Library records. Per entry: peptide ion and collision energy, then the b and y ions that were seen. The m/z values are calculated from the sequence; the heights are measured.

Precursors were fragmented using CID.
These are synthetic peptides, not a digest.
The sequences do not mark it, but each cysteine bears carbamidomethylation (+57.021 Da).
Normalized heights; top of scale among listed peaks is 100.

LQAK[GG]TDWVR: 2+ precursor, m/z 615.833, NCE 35
175.119	3	y1
242.150	28	b2
274.187	9	y2
313.187	11	b3
460.267	31	y3
495.262	39	y7^2
528.777	2	b8^2
555.325	18	b4
559.291	62	y8^2
575.294	17	y4
656.373	5	b5
676.341	46	y5
771.400	15	b6
918.479	28	y6
957.479	6	b7
989.516	100	y7
1056.547	12	b8

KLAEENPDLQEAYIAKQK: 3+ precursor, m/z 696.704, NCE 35
242.186	7	b2
275.171	9	y2
294.197	3	y5^2
313.223	3	b3
343.179	2	b6^2
375.729	6	y6^2
391.706	6	b7^2
403.266	16	y3
411.248	13	y7^2
442.266	3	b4
449.219	5	b8^2
474.303	48	y4
475.769	15	y8^2
505.761	24	b9^2
539.798	15	y9^2
569.791	13	b10^2
571.309	8	b5
587.388	54	y5
596.340	91	y10^2
634.312	24	b11^2
653.854	10	y11^2
669.830	21	b12^2
685.352	100	b6
702.380	66	y12^2
750.451	76	y6
751.362	39	b13^2
759.402	3	y13^2
782.404	2	b7
807.904	5	b14^2
821.488	78	y7
823.923	3	y14^2
843.423	7	b15^2
897.431	57	b8
923.963	58	y16^2
950.531	70	y8
971.499	32	b17^2
980.505	14	y17^2
1010.515	28	b9
1078.589	20	y9
1138.574	7	b10
1191.673	9	y10
1267.616	5	b11
1306.700	2	y11
1338.654	7	b12
1403.753	6	y12
1501.717	2	b13
1614.801	2	b14
1685.838	1	b15

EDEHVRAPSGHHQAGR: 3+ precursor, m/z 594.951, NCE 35
284.651	42	y5^2
303.178	15	y3
353.181	24	y6^2
381.691	6	y7^2
431.236	52	y4
473.734	24	y9^2
509.252	24	y10^2
511.178	15	b4
539.749	3	b10^2
568.295	100	y5
587.303	61	y11^2
608.279	18	b11^2
610.247	12	b5
636.837	48	y12^2
676.808	36	b12^2
705.354	55	y6
740.837	12	b13^2
762.375	9	y7
766.348	6	b6
769.888	9	y14^2
804.867	9	b15^2
827.401	6	y15^2
837.385	9	b7
849.407	9	y8
946.460	6	y9
1017.497	3	y10
1078.491	9	b10
1215.550	12	b11

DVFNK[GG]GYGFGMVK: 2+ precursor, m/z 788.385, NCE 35
246.181	3	y2
362.171	2	b3
377.222	3	y3
434.243	16	y4
476.214	3	b4
550.781	7	y9^2
581.312	10	y5
600.278	1	b10^2
607.803	24	y10^2
638.333	45	y6
665.798	2	b11^2
681.337	100	y11^2
715.332	3	b12^2
718.352	20	b5
730.871	10	y12^2
775.373	3	b6
801.396	14	y7
858.418	90	y8
938.437	11	b7
995.458	2	b8
1100.556	19	y9
1142.526	7	b9
1199.548	4	b10
1214.599	15	y10
1330.589	6	b11
1361.667	4	y11
1429.657	10	b12